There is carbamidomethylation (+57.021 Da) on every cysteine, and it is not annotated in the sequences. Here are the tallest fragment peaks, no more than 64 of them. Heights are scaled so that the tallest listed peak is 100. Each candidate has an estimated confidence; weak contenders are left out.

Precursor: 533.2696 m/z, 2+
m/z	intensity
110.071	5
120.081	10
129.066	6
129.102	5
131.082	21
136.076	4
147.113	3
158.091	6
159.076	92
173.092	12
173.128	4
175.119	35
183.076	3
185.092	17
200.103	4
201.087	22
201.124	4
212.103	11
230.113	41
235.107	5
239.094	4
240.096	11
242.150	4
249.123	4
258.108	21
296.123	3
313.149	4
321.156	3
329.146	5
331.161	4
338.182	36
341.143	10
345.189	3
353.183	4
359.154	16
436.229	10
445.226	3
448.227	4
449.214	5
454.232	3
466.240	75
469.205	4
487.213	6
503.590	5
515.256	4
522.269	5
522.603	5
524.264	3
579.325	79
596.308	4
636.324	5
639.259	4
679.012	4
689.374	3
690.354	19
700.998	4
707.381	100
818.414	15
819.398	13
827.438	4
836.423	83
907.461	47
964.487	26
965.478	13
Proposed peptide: TGAEQIQYR
Probability: 99%
Not ruled out: none
Elemental formula: C45H72N14O16
Theoretical neutral mass: 1064.5251 Da
Mass error: -0.4 ppm
Cleavages seen: 8 of 8
From protein: Calpain-13 (CAPN13, Q6MZZ7)
Position in protein: 254-262
Species: Homo sapiens
Precursor neutral mass: 1064.525 Da
Order taken from the database: none
Identified fragments: {"175.119": "y1", "338.182": "y2", "466.240": "y3", "579.325": "y4", "707.381": "y5", "836.423": "y6", "907.461": "y7", "454.232": "y7++", "964.487": "y8", "159.076": "b2", "230.113": "b3", "359.154": "b4", "487.213": "b5", "158.091": "y1-NH3", "321.156": "y2-NH3", "448.227": "y3-H2O", "449.214": "y3-NH3", "690.354": "y5-NH3", "818.414": "y6-H2O", "819.398": "y6-NH3", "445.226": "y7-H2O++", "212.103": "b3-H2O", "341.143": "b4-H2O", "469.205": "b5-H2O", "131.082": "a2", "331.161": "a4", "524.264": "precursor-H2O++", "129.066": "int. GA", "173.092": "int. AE-CO", "183.076": "int. AE-H2O", "201.087": "int. AE", "240.096": "int. EQ-H2O", "242.150": "int. QI", "258.108": "int. EQ", "329.146": "int. AEQ", "136.076": "Imm-Y"}

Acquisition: The sample originates from Homo sapiens. The method of fragmentation was HCD.